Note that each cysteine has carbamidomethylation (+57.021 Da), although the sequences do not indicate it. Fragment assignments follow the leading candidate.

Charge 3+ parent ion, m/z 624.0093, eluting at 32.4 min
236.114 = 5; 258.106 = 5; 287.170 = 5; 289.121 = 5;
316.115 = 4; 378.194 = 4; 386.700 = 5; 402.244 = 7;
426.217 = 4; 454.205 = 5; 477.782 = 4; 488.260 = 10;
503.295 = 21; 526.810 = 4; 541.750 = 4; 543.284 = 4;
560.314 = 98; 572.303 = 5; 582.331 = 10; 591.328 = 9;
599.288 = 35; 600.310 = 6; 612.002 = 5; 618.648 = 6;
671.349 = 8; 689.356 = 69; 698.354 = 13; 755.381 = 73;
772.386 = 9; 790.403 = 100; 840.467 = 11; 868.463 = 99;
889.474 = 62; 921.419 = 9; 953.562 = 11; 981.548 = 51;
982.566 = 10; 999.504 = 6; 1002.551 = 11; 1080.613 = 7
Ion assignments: 378.194 is b7 2+; 386.700 is y8-H2O 2+; 402.244 is y4; 426.217 is b8-NH3 2+; 454.205 is b4-NH3; 503.295 is y5; 543.284 is y6-NH3; 560.314 is y6; 582.331 is b11-H2O 2+; 591.328 is b11 2+; 599.288 is b5; 671.349 is y7-H2O; 689.356 is y7; 698.354 is b6; 755.381 is b7; 772.386 is y8-H2O; 790.403 is y8; 840.467 is a8; 868.463 is b8; 889.474 is y9; 981.548 is b9; 1002.551 is y10; 1080.613 is b10
Sequences that fit:
1) RAENQVGLIVTEGTGVAR, probability 99%
Modifications: none
Elemental formula: C78H136N26O27
Mass error: -0.4 ppm
Share of listed intensity explained: 87%
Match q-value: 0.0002
From protein: Old yellow enzyme (OYE)-family NADH:flavin oxidoreductase (CCNA_02213, A0A0H3C8H7)
Organism: Caulobacter vibrioides
Order not fixed by the main ion series: R1-Q5, G15-R18

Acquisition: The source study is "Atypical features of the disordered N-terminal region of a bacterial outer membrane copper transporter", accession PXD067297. The sample comes from Caulobacter vibrioides NA1000. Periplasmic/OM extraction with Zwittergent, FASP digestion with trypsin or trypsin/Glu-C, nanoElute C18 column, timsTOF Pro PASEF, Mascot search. Recorded for this sample: strain: NA1000; medium: PYE. Peptides were produced with trypsin as the protease. Analysis was carried out on timsTOF Pro.